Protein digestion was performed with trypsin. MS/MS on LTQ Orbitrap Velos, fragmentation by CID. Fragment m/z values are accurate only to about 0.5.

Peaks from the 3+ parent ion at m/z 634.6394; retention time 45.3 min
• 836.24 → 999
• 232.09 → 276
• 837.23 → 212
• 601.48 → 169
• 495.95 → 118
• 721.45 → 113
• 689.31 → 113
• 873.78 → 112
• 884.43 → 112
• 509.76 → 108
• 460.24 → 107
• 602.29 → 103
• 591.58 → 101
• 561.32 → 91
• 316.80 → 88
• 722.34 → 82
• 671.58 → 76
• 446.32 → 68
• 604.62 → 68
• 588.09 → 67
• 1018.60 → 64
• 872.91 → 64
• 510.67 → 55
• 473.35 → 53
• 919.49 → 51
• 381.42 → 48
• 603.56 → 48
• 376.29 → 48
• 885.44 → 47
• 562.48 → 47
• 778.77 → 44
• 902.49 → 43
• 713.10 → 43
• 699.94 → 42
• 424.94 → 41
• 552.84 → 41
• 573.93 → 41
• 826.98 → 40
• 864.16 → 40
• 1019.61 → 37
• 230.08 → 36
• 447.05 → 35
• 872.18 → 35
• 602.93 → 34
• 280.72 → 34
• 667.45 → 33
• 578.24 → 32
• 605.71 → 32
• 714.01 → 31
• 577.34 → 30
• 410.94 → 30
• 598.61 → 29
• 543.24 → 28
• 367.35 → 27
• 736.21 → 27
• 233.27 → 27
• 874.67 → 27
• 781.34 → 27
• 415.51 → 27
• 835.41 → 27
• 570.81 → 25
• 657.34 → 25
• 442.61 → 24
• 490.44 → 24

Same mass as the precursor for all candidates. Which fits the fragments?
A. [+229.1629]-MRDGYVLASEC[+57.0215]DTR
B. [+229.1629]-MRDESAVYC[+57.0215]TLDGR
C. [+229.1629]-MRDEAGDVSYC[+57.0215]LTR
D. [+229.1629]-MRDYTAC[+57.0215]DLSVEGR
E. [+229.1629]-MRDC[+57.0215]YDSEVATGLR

[+229.1629]-MRDESAVYC[+57.0215]TLDGR (B). Per candidate, the matched b and y ions number 3 for A, 19 for B, 4 for C, 6 for D and 3 for E.

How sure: almost certain
Ion assignments: 232.09 y2+ | 316.80 b3++ | 460.24 y4+ | 509.76 b7++ | 561.32 y5+ | 591.58 b8++ | 721.45 y6+ | 836.24 b12++ | 884.43 y7+ | 885.44 y7+ iso1 | 902.49 b6-NH3+ | 919.49 b6+ | 1018.60 b7+ | 1019.61 b7+ iso1